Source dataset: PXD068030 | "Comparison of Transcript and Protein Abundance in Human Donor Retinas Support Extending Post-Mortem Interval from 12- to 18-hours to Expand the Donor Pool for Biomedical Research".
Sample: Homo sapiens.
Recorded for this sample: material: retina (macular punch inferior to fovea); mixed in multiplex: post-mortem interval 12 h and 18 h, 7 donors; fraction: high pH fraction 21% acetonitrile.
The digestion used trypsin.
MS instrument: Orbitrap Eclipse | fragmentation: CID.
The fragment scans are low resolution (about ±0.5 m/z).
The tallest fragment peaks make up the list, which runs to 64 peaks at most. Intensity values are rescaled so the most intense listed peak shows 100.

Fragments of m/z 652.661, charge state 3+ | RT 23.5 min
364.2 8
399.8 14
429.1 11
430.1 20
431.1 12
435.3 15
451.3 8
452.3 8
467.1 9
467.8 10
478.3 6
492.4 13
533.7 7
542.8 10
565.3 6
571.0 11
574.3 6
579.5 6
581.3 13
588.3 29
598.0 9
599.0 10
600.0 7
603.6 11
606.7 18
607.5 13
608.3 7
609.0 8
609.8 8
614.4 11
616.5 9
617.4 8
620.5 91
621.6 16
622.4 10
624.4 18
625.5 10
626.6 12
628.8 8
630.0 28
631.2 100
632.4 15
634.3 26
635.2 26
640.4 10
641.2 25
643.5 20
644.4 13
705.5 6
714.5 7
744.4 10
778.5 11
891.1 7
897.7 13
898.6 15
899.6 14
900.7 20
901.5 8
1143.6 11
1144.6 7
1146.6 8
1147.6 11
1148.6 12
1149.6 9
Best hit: [+304.2071]-HTALAANTQSQQNMH
Assignment confidence: 0.99
Modified residues: a TMTpro tag on the N-terminus; Chemical formula: C74[13C]7H131N25[15N]2O27S; Calculated mass: 1954.9604 Da; Intensity explained: 14%; Bonds covered: 9 of 14; Source protein: WD repeat-containing protein 7 (WDR7, Q9Y4E6); Residues: 1281-1295; Taxon: Homo sapiens; Termini: one end was not made by the enzyme; Order not fixed by the main ion series: H1-A3, S10-Q11, N13-H15
Peak labels: b4(2+) (364.2), b5(2+) (399.8), b6(2+) (435.3), y8-H2O(2+) (478.3), b7(2+) (492.4), b8-H2O(2+) (533.7), b8(2+) (542.8), b9-H2O(2+) (598.0), b3 (614.4), b11-H2O(2+) (705.5), b11(2+) (714.5), y6 (744.4), b12(2+) (778.5)